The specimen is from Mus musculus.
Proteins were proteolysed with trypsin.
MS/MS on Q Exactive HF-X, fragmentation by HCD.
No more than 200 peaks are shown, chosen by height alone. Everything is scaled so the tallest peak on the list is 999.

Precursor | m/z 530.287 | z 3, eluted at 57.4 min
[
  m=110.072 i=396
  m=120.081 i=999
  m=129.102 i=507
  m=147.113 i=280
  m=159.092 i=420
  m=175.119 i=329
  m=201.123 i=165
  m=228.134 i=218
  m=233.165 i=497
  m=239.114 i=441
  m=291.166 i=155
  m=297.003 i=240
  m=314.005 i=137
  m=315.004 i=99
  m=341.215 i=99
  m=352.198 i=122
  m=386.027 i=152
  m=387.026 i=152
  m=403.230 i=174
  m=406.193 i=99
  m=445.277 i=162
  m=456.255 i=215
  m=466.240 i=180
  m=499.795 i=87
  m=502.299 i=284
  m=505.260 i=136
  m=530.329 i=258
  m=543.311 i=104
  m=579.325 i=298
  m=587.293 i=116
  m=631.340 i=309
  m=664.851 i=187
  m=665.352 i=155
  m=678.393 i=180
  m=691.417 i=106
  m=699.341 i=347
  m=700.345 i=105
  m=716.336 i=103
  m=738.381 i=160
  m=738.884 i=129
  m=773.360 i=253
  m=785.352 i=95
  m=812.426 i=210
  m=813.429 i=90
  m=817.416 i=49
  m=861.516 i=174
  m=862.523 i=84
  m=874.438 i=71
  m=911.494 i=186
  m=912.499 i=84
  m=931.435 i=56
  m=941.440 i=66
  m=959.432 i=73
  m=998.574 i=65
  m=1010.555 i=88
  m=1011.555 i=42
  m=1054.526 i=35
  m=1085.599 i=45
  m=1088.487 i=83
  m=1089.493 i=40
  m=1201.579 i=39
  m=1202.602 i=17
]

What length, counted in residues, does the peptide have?
It has 14 residues.

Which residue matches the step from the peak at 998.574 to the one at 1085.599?
Subtraction gives 87.025, which matches the residue mass of serine (S) (87.032).

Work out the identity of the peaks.
147.113 -> y1; 445.277 -> y4; 691.417 -> y6; 861.516 -> y8; 998.574 -> y9; 499.795 -> y9²⁺; 1085.599 -> y10; 543.311 -> y10²⁺; 664.851 -> y12²⁺; 738.381 -> y13²⁺; 785.352 -> b7; 1201.579 -> b11; 129.102 -> y1-H2O; 233.165 -> a2; 110.072 -> imm. H; 120.081 -> imm. F; 665.352 -> y12²⁺+i; 738.884 -> y13²⁺+i; 862.523 -> y8+i

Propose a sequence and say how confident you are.
1. LFNESHGIFVGLQK - 0.99